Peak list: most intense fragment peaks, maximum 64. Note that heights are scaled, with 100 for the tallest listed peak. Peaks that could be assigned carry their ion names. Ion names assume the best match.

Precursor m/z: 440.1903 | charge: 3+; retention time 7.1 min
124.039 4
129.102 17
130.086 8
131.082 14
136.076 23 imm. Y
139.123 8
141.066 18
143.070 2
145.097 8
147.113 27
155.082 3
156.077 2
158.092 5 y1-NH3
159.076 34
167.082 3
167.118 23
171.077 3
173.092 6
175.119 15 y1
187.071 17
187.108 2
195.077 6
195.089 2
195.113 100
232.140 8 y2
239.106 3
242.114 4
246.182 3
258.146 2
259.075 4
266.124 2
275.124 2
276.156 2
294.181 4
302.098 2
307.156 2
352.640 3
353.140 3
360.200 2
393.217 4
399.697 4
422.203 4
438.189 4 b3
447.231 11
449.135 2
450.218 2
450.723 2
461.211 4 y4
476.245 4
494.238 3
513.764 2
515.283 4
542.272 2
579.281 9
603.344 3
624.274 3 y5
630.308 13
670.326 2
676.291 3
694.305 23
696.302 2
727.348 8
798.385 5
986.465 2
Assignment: YHHQEYNDGR
ID confidence: medium, 65%
Neutral mass: 1317.549 Da

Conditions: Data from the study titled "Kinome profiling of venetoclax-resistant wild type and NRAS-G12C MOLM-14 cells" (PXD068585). Source organism: Homo sapiens. The sample: strain: MOLM-14; material: cells; genotype: NRAS G12C; extract: multiplexed kinase inhibitor bead enrichment. Peptides were generated by digestion with trypsin. Note that the data were acquired on Q Exactive HF with HCD fragmentation.